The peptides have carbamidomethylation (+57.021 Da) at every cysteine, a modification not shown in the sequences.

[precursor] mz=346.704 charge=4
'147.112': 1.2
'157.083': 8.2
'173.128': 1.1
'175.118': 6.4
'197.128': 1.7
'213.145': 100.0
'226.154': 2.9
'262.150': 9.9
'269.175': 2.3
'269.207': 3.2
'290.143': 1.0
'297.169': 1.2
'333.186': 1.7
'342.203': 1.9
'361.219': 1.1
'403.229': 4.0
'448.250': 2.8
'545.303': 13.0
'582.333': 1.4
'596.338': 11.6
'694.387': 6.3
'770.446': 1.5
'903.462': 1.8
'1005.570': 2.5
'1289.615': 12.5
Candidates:
#1 ELKKDPKPSVSR - firm
Monoisotopic mass: 1382.7882 Da
Share of listed intensity explained: 25%
Backbone bonds with an ion: 6 of 11
Neutral mass: 1382.787 Da
Peak labels: {"175.118": "y1", "262.150": "y2", "342.203": "precursor-H2O^4+", "361.219": "y3", "448.250": "y4", "545.303": "y5", "596.338": "b5-H2O", "770.446": "y7", "1005.570": "b9-H2O"}

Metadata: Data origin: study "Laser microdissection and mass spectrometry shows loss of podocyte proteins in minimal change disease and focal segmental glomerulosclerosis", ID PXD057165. Organism: Homo sapiens. The sample: material: kidney glomeruli (laser-microdissected, FFPE biopsy); clinical group: membranous nephropathy. Protein cleavage by trypsin. Acquired on Q Exactive.